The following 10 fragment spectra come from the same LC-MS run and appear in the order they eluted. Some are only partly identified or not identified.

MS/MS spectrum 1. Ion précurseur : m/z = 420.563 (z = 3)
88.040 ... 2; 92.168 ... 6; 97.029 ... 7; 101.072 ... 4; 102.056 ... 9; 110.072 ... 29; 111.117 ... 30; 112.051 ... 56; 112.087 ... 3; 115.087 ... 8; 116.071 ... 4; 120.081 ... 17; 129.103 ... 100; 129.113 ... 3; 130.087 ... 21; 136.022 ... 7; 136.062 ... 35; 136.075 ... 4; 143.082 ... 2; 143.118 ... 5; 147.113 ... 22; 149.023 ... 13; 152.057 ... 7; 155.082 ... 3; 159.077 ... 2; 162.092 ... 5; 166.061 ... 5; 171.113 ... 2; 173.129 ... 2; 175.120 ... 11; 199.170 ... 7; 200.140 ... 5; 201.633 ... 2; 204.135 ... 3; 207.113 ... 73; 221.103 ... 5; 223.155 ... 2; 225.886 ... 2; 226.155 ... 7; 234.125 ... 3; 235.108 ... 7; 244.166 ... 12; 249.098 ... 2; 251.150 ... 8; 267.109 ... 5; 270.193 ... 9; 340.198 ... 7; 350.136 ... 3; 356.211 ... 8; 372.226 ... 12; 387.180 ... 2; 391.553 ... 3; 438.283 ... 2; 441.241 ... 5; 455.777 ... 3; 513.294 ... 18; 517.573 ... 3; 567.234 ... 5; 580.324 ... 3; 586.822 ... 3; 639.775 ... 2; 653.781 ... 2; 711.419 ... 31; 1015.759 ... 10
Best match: SFDAKPGGKPAGK
Confidence: 0.99
Monoisotopic mass: 1258.6670 Da
Measured neutral mass: 1258.667 Da
Marked peaks: 147.113 [y1] | 204.135 [y2] | 372.226 [y4] | 711.419 [y8] | 356.211 [y8 2+] | 455.777 [y10 2+] | 513.294 [y11 2+] | 586.822 [y12 2+] | 391.553 [y12 3+] | 235.108 [b2] | 350.136 [b3] | 129.103 [y1-H2O] | 130.087 [y1-NH3] | 207.113 [a2] | 340.198 [internal KPGG] | 88.040 [D immonium] | 120.081 [F immonium]

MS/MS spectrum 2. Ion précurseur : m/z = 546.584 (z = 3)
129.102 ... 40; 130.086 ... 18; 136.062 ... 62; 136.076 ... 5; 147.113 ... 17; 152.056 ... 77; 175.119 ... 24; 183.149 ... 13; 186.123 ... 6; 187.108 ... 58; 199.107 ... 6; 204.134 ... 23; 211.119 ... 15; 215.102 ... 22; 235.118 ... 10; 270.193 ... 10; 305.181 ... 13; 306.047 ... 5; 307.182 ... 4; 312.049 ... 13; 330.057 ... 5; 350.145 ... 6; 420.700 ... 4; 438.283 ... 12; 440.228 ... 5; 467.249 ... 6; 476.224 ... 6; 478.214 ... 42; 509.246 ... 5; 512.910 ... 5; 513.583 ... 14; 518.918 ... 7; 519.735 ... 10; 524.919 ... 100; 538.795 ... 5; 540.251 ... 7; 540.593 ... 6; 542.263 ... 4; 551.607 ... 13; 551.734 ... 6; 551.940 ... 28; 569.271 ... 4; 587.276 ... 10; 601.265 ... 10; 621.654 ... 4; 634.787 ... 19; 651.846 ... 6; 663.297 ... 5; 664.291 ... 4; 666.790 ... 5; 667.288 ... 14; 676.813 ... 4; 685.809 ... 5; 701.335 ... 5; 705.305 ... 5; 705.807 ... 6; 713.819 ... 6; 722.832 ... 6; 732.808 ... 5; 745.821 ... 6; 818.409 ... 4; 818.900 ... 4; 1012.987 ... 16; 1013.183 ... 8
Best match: ARPDRDEDM[Oxidation]VMTGK isolated at M+1
Confidence: 0.99
Monoisotopic mass: 1635.7345 Da
Measured neutral mass: 1636.730 Da (M+1 peak)
Marked peaks: 147.113 [y1] | 204.134 [y2] | 305.181 [y3] | 705.305 [y12 2+] | 440.228 [b4] | 420.700 [b7 2+] | 478.214 [b8 2+] | 551.734 [b9 2+] | 601.265 [b10 2+] | 666.790 [b11 2+] | 745.821 [b13 2+] | 129.102 [y1-H2O] | 130.086 [y1-NH3] | 186.123 [y2-H2O] | 187.108 [y2-NH3] | 211.119 [b2-NH3] | 307.182 [b3-H2O] | 524.919 [precursor-CH4SO 3+] | 540.251 [precursor-H2O 3+] | 667.288 [b11 2+ isotope] | 705.807 [y12 2+ isotope]

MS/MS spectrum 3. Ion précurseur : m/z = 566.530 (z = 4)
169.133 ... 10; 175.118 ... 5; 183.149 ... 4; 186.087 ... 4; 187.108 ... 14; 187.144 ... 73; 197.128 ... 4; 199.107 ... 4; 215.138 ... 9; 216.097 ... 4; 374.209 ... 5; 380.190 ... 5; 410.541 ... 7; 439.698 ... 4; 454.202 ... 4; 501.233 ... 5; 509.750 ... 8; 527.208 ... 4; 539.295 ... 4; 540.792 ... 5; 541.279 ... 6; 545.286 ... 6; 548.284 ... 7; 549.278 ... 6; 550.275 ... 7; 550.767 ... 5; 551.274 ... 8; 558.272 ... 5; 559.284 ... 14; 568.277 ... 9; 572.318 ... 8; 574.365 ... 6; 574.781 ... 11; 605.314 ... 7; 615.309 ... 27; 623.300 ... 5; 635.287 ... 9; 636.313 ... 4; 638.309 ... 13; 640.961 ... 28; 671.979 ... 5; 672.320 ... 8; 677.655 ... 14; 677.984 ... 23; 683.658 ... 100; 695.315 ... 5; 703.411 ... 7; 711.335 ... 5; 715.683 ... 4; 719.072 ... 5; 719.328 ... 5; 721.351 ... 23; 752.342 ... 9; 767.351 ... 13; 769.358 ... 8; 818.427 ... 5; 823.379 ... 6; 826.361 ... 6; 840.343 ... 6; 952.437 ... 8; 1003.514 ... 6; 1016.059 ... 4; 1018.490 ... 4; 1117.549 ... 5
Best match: no peptide assigned
Measured neutral mass: 2262.091 Da

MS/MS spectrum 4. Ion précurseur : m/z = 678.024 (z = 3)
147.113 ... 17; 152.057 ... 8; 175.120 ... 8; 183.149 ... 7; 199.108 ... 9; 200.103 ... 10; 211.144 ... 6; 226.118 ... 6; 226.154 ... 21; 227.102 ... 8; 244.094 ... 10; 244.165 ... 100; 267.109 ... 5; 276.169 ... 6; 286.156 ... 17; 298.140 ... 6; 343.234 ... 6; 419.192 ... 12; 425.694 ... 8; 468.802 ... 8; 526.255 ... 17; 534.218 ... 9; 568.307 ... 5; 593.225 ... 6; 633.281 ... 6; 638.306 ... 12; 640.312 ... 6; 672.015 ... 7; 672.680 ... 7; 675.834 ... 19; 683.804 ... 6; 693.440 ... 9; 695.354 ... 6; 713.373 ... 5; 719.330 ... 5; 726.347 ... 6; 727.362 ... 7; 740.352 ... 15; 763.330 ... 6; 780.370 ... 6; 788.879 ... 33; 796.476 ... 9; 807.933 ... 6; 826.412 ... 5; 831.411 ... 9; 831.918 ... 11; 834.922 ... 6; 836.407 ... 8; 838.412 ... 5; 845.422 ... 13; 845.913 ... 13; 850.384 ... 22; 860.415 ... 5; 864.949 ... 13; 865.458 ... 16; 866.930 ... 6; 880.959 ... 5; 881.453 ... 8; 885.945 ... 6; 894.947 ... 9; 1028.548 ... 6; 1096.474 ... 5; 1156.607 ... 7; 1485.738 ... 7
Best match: [Formyl]-FKDDVQYGDNRLPIVPK
Confidence: 0.85
Other candidates: another sequence or form [0.15]
Monoisotopic mass: 2031.0425 Da
Measured neutral mass: 2031.050 Da
Marked peaks: 147.113 [y1] | 244.165 [y2] | 343.234 [y3] | 468.802 [y8 2+] | 864.949 [y15 2+] | 419.192 [b3] | 534.218 [b4] | 633.281 [b5] | 683.804 [b11 2+] | 740.352 [b12 2+] | 788.879 [b13 2+] | 845.422 [b14 2+] | 894.947 [b15 2+] | 226.154 [y2-H2O] | 286.156 [b2-H2O] | 836.407 [b14-H2O 2+] | 885.945 [b15-H2O 2+] | 276.169 [a2] | 672.015 [precursor-H2O 3+] | 183.149 [internal LP-CO] | 211.144 [internal LP] | 865.458 [y15 2+ isotope]

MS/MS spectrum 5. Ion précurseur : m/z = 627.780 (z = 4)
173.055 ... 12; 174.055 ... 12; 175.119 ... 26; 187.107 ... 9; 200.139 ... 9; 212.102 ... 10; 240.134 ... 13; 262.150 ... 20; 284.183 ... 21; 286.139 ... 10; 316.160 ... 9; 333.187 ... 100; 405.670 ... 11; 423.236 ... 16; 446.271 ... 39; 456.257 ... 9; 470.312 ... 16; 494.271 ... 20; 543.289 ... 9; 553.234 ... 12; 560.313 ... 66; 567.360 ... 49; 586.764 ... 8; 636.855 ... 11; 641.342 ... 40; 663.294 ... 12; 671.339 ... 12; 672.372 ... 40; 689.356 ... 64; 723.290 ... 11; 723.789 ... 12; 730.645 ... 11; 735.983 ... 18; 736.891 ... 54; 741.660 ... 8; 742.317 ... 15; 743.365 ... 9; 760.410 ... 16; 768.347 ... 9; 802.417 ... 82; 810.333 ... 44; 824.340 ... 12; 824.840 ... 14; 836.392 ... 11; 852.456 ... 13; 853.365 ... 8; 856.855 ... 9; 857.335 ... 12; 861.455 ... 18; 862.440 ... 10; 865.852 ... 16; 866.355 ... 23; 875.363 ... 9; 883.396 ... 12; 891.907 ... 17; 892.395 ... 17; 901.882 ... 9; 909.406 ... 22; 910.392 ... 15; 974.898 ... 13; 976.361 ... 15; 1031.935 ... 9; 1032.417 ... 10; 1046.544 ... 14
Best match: DGLW[Dioxidation]DAFHGYHMGQTAENIASR
Confidence: 0.35
Other candidates: another sequence or form [0.65]
Measured neutral mass: 2507.091 Da
Marked peaks: 175.119 [y1] | 262.150 [y2] | 333.187 [y3] | 446.271 [y4] | 560.313 [y5] | 689.356 [y6] | 836.392 [y15 2+] | 741.660 [y19 3+] | 173.055 [b2] | 286.139 [b3] | 824.340 [b14 2+] | 974.898 [b17 2+] | 316.160 [y3-NH3] | 543.289 [y5-NH3] | 743.365 [y7-NH3] | 865.852 [b15-H2O 2+] | 824.840 [b14 2+ isotope] | 866.355 [b15-H2O 2+ isotope]

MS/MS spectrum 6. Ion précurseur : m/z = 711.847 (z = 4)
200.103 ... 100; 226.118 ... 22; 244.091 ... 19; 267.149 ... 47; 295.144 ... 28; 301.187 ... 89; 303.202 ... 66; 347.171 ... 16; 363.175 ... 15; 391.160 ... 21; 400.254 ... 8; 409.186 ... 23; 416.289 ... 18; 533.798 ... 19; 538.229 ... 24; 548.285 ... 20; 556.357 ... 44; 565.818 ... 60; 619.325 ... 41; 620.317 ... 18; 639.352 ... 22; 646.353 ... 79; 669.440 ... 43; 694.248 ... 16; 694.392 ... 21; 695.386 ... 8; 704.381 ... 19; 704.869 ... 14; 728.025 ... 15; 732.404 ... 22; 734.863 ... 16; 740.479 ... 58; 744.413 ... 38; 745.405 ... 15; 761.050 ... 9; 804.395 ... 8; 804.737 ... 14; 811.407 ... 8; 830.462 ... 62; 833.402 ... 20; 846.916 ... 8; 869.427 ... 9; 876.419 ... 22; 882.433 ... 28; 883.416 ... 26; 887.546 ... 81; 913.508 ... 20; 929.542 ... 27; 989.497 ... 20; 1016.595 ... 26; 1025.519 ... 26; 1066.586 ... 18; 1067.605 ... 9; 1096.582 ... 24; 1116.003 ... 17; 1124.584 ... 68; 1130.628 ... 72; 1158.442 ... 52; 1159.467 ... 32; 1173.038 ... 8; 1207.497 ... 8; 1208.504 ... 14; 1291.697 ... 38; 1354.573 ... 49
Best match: AQFSMVYDHYDPVPQHVADEVIK[Formyl]K
Confidence: 0.40
Other candidates: another sequence or form [0.60]
Measured neutral mass: 2843.359 Da
Marked peaks: 303.202 [y2] | 416.289 [y3] | 830.462 [y7] | 1066.586 [y9] | 533.798 [y9 2+] | 1291.697 [y11] | 646.353 [y11 2+] | 744.413 [y13 2+] | 804.395 [y20 3+] | 833.402 [y21 3+] | 882.433 [y22 3+] | 200.103 [b2] | 347.171 [b3] | 363.175 [internal PQH] | 804.737 [y20 3+ isotope]

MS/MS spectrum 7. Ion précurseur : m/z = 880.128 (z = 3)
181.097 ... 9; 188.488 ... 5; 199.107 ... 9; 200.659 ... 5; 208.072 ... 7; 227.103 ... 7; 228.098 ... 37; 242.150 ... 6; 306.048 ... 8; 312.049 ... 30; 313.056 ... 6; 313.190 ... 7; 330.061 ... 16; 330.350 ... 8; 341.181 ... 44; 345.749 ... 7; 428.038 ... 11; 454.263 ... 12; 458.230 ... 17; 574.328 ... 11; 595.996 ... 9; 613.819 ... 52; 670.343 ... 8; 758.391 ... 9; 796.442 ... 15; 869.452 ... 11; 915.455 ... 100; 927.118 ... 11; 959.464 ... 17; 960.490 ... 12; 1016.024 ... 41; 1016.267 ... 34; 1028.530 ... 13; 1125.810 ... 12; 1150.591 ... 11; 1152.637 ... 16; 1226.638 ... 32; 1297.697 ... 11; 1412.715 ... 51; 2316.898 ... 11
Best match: [Formyl]-AQLIWRPYQLDPTLPEDGVDRK
Confidence: 0.40
Other candidates: another sequence or form [0.60]
Measured neutral mass: 2637.362 Da
Marked peaks: 574.328 [y5] | 915.455 [y8] | 458.230 [y8 2+] | 1028.530 [y9] | 1226.638 [y11] | 613.819 [y11 2+] | 228.098 [b2] | 341.181 [b3] | 454.263 [b4] | 796.442 [b6] | 1297.697 [b10] | 1412.715 [b11] | 313.190 [a3] | 181.097 [internal PT-H2O] | 199.107 [internal PT] | 227.103 [internal PE] | 242.150 [internal QL]

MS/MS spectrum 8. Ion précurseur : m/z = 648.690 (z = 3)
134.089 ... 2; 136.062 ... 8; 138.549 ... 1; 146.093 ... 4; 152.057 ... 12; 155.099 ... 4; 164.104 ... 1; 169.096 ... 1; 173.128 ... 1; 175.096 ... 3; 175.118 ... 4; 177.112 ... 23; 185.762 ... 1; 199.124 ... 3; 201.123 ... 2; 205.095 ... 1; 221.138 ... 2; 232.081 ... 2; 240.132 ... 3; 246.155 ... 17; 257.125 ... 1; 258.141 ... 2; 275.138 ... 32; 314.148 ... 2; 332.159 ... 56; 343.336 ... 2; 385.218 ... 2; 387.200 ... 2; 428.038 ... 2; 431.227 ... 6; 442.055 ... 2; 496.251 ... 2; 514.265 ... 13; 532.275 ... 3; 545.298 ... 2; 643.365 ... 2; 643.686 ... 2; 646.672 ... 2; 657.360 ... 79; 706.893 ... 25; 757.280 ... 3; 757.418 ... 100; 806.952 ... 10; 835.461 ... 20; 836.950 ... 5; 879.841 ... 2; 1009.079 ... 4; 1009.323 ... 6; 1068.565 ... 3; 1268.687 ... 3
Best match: [Formyl]-VFGVTVPASELATRLEAR
Confidence: 0.40
Other candidates: another sequence or form [0.60]
Measured neutral mass: 1943.048 Da
Marked peaks: 175.118 [y1] | 246.155 [y2] | 657.360 [y12 2+] | 706.893 [y13 2+] | 757.418 [y14 2+] | 806.952 [y15 2+] | 835.461 [y16 2+] | 275.138 [b2] | 332.159 [b3] | 431.227 [b4] | 532.275 [b5] | 257.125 [b2-H2O] | 314.148 [b3-H2O] | 514.265 [b5-H2O] | 169.096 [internal PA] | 173.128 [internal VT-CO] | 201.123 [internal VT] | 205.095 [internal FG] | 240.132 [internal GVT-H2O] | 258.141 [internal GVT]

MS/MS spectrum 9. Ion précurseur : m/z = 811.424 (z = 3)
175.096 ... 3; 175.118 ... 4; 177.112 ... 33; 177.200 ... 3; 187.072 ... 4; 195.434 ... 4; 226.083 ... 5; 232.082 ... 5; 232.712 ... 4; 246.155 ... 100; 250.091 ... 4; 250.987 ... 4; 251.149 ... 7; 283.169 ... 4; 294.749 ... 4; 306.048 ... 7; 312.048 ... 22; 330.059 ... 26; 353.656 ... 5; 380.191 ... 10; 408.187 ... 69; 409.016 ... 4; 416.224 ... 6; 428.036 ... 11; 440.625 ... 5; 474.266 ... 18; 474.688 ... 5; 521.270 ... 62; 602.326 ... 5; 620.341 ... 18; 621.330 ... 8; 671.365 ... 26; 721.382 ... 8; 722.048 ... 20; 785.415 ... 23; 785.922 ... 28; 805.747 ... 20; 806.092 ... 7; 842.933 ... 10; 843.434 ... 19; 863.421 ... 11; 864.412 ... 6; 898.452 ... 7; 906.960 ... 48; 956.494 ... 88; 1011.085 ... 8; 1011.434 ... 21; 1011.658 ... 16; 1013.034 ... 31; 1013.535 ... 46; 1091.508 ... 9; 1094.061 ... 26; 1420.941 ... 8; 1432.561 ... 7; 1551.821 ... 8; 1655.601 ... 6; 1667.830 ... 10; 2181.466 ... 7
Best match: [Formyl]-IEHLVQDVEGLRVQAQDIDAR
Confidence: 0.40
Other candidates: another sequence or form [0.60]
Measured neutral mass: 2431.250 Da
Marked peaks: 175.118 [y1] | 246.155 [y2] | 474.266 [y4] | 671.365 [y12 2+] | 785.415 [y14 2+] | 842.933 [y15 2+] | 906.960 [y16 2+] | 956.494 [y17 2+] | 1013.034 [y18 2+] | 721.382 [y19 3+] | 408.187 [b3] | 521.270 [b4] | 620.341 [b5] | 863.421 [b7] | 1094.061 [b19 2+] | 1551.821 [y14-H2O] | 1667.830 [y15-NH3] | 602.326 [b5-H2O] | 380.191 [a3] | 805.747 [precursor-NH3 3+] | 187.072 [internal EG] | 251.149 [internal HL] | 785.922 [y14 2+ isotope] | 843.434 [y15 2+ isotope] | 1013.535 [y18 2+ isotope]

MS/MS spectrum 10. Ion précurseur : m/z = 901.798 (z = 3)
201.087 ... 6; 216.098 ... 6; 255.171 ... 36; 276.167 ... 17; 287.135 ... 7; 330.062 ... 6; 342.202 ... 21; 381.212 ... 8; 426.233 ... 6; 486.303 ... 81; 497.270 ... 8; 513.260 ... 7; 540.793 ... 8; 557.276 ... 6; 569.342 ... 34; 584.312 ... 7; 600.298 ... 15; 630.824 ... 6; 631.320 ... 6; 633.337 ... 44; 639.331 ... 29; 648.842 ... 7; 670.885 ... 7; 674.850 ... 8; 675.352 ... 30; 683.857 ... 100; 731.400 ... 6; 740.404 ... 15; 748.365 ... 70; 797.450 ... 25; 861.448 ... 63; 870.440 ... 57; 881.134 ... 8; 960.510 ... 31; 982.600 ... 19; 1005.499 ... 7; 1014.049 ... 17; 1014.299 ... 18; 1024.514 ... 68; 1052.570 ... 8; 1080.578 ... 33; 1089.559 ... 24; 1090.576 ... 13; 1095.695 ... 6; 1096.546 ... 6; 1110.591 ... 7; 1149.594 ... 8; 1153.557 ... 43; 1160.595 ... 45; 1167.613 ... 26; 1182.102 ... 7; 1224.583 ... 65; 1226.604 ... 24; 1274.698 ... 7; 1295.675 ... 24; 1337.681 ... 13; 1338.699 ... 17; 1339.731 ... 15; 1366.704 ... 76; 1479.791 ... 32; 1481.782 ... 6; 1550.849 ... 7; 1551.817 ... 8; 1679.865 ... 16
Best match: [Formyl]-LLSGNSNRPLSQAIAEYLDM[Oxidation]PLTR
Confidence: 0.90
Monoisotopic mass: 2702.3698 Da
Measured neutral mass: 2702.372 Da
Marked peaks: 276.167 [y2] | 486.303 [y4] | 633.337 [y5] | 748.365 [y6] | 861.448 [y7] | 1024.514 [y8] | 1153.557 [y9] | 1224.583 [y10] | 1337.681 [y11] | 255.171 [b2] | 342.202 [b3] | 600.298 [b6] | 870.440 [b8] | 1080.578 [b10] | 540.793 [b10 2+] | 1167.613 [b11] | 584.312 [b11 2+] | 1295.675 [b12] | 1366.704 [b13] | 683.857 [b13 2+] | 1479.791 [b14] | 740.404 [b14 2+] | 1679.865 [b16] | 569.342 [y5-CH4SO] | 797.450 [y7-CH4SO] | 960.510 [y8-CH4SO] | 1089.559 [y9-CH4SO] | 1160.595 [y10-CH4SO] | 381.212 [b4-H2O] | 1149.594 [b11-H2O] | 639.331 [b12-H2O 2+] | 674.850 [b13-H2O 2+] | 731.400 [b14-H2O 2+] | 201.087 [internal AE] | 216.098 [internal SQ] | 287.135 [internal SQA] | 426.233 [internal PLSQ] | 497.270 [internal PLSQA]

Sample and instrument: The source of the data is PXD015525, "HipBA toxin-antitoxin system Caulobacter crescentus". The sample was obtained from Caulobacter vibrioides NA1000. Sample conditions: strain: NA1000; material: cells; genotype: wild type; time: exponential phase; medium: PYE; extract: SCX fraction, IMAC phosphopeptide enrichment. Enzyme: trypsin. Setup: Q Exactive, HCD.